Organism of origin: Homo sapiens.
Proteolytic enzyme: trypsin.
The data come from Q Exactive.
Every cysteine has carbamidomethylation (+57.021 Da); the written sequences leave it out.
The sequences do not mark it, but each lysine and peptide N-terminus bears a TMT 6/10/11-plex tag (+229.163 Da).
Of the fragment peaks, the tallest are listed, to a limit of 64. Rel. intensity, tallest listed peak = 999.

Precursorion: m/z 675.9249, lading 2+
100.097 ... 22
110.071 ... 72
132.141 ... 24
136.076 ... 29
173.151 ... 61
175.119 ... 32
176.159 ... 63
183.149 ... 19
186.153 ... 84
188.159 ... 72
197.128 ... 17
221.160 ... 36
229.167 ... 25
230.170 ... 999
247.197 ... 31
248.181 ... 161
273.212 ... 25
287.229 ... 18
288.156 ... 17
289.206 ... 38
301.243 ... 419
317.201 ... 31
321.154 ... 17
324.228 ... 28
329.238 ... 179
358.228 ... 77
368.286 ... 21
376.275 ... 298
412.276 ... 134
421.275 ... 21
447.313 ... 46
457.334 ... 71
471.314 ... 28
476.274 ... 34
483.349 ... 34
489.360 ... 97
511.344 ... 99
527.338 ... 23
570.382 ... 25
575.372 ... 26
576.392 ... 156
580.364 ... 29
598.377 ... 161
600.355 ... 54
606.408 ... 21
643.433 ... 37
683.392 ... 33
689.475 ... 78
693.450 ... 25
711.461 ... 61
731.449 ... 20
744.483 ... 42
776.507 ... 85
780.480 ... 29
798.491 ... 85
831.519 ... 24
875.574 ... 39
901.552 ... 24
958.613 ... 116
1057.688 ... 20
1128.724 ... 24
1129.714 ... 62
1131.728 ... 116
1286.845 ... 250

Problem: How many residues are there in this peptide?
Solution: A total of 8 residues.

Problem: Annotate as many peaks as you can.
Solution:
- y1 +K, 376.275
- y2 +L, 489.360
- y3 +S, 576.392
- y4 +I, 689.475
- y5 +S, 776.507
- y6 +V, 875.574
- b1 +V, 329.238
- b2 +M[Oxidation], 476.274
- y7-CH4SO, 958.613
- b2-CH4SO, 412.276
- b3-CH4SO, 511.344
- b4-CH4SO, 598.377
- b5-CH4SO, 711.461
- b6-CH4SO, 798.491
- a1, 301.243
- int. SIS, 288.156
- whole tag, 230.170

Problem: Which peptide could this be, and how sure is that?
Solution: VM[Oxidation]VSISLK
Probability: 99%

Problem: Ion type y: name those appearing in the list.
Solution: y1, y2, y3, y4, y5 and y6.